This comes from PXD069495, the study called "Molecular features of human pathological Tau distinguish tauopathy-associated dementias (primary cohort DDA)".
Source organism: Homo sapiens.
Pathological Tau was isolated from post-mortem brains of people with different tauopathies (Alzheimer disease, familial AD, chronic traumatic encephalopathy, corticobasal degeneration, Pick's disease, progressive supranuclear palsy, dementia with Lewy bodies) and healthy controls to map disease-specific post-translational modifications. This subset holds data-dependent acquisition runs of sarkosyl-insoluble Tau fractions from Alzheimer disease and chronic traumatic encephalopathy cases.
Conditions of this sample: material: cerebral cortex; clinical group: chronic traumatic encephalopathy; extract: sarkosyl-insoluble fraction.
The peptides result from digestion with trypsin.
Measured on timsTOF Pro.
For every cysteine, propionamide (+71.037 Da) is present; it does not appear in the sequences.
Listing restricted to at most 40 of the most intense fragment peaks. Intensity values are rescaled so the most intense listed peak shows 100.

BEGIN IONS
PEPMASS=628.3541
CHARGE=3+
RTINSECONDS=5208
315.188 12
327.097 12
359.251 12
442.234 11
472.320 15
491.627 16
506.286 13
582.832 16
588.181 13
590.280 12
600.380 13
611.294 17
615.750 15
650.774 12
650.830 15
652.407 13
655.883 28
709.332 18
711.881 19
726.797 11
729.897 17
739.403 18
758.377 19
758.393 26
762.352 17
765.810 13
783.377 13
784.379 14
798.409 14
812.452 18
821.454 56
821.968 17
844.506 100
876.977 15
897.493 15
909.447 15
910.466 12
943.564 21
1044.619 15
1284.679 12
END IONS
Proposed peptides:
1. LQALEFHTVPFQLLAR	0.90
Mods: none
Formula: C89H139N23O22
Precursor mass error: -3.2 ppm
Share of listed intensity explained: 40%
Cleavages seen: 6 of 15
Species: Homo sapiens
Assignments:
y_4 472.320
y_10-NH3++ 582.832
y_5 600.380
y_11-H2O++ 655.883
y_14-H2O++ 812.452
y_14++ 821.454
y_7 844.506
y_15-NH3++ 876.977
y_8 943.564
y_9 1044.619